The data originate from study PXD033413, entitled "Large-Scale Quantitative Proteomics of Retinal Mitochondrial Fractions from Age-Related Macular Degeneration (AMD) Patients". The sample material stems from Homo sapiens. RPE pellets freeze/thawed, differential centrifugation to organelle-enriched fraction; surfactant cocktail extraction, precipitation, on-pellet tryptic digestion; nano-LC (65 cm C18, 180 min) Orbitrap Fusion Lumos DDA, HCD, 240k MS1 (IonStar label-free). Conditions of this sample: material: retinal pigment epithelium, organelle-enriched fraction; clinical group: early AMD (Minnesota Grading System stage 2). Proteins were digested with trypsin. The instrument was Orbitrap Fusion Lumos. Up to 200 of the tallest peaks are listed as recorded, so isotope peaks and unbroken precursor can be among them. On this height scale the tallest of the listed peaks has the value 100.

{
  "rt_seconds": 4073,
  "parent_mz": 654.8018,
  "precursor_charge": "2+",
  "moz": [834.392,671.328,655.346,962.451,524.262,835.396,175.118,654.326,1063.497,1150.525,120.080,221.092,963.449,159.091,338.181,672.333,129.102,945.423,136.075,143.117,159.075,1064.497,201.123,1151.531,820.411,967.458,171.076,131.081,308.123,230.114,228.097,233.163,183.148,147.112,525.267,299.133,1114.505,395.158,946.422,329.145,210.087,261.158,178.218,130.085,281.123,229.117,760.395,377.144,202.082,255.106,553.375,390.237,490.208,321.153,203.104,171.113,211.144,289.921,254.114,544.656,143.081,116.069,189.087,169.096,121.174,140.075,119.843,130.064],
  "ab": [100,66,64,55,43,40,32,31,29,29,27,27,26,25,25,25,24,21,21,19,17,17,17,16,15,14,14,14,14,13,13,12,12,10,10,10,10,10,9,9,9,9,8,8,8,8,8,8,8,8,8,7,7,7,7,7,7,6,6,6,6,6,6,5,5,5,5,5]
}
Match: ASSTQYFWYR (0.99)
Mods: none; Formula: C62H81N15O17; Backbone bonds with an ion: 8 of 9; Source protein: Sodium- and chloride-dependent transporter XTRP3 (SLC6A20, Q9NP91); Taxon: Homo sapiens; Observed mass: 1307.589 Da
Annotated peaks: 834.392 is y5 | 671.328 is y4 | 962.451 is y6 | 524.262 is y3 | 835.396 is y5+i | 175.118 is y1 | 1063.497 is y7 | 1150.525 is y8 | 120.080 is immonium F | 963.449 is y6+i | 159.091 is immonium W | 338.181 is y2 | 672.333 is y4+i | 945.423 is y6-17 | 136.075 is immonium Y | 159.075 is b2 | 1064.497 is y7+i | 1151.531 is y8+i | 171.076 is ST-18 internal | 131.081 is a2 | 230.114 is TQ internal | 228.097 is b3-18 | 525.267 is y3+i | 946.422 is y6-17+i | 329.145 is b4-18 | 321.153 is y2-17 | 189.087 is ST internal